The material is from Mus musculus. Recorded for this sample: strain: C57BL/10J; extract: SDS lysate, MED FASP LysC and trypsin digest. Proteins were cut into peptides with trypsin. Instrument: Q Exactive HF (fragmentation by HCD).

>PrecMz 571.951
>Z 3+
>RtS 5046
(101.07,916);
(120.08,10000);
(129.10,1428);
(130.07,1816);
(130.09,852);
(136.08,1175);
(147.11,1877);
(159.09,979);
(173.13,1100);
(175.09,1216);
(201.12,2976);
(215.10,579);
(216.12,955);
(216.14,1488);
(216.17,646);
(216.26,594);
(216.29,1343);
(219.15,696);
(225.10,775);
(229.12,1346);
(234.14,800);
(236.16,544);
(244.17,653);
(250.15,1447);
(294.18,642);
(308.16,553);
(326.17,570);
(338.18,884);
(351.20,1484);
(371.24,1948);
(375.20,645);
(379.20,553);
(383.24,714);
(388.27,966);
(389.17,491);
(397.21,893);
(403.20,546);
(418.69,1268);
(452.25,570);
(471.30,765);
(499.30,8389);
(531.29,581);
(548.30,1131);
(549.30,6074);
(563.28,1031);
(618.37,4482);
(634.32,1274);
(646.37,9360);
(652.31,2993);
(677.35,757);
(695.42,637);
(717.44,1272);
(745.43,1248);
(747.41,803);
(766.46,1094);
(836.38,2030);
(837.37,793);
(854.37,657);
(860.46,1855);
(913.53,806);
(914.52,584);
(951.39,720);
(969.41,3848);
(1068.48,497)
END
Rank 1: RTIQFVDW[+15.9949]CPTGFK
Match probability: 90%
Matched intensity: 68% | Backbone bonds with an ion: 11 of 13 | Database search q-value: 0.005 | Neutral mass: 1712.831 Da | Residues whose order the peaks leave open: R1-I3
Ion assignments: imm. Q (101.07), imm. F (120.08), y1-H2O+ (129.10), y1-NH3+ (130.09), y1+ (147.11), imm. W (159.09), internal-VD (215.10), b4++ (250.15), y2+ (294.18), y3+ (351.20), b3+ (371.24), internal-QFV (375.20), internal-PTGF (403.20), y7-H2O++ (418.69), y4+ (452.25), a4+ (471.30), b4+ (499.30), y5-H2O+ (531.29), y5+ (549.30), a5+ (618.37), b5+ (646.37), y6+ (652.31), a6+ (717.44), b6+ (745.43), y7-H2O+ (836.38), y7-NH3+ (837.37), b7+ (860.46), y8-H2O+ (951.39), y8+ (969.41), y9+ (1068.48)